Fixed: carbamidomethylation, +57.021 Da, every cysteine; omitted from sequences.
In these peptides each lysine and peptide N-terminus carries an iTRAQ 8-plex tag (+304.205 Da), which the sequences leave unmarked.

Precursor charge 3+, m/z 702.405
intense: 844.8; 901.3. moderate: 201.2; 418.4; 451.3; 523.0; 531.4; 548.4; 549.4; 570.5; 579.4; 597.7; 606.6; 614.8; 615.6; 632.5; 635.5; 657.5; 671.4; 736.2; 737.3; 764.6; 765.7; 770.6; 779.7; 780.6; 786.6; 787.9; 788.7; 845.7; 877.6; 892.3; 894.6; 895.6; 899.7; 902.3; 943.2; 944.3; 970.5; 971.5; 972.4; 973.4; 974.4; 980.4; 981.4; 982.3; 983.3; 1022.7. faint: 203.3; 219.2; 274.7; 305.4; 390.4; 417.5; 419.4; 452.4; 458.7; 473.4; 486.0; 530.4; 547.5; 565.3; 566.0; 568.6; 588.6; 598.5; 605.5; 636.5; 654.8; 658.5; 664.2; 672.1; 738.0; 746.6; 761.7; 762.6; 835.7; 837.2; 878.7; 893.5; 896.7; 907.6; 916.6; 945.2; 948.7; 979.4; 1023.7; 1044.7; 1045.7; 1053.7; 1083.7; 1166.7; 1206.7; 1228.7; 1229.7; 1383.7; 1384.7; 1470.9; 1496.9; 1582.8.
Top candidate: unidentified
Observed mass: 2104.193 Da

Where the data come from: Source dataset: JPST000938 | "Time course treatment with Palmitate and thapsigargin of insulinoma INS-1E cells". organism=Rattus rattus. Rat INS-1E insulinoma cells were treated with palmitate or thapsigargin over a time course (0, 4, 16, 24 h) in biological duplicate, each set labelled with iTRAQ 8-plex. The study maps the beta-cell proteome response to lipotoxicity and ER stress. Sample details: material: INS-1E insulinoma cells; strain: INS-1E. Cleaved with trypsin. These are CID spectra acquired on LTQ Orbitrap Velos. Expect fragment mass errors of up to 0.5 m/z.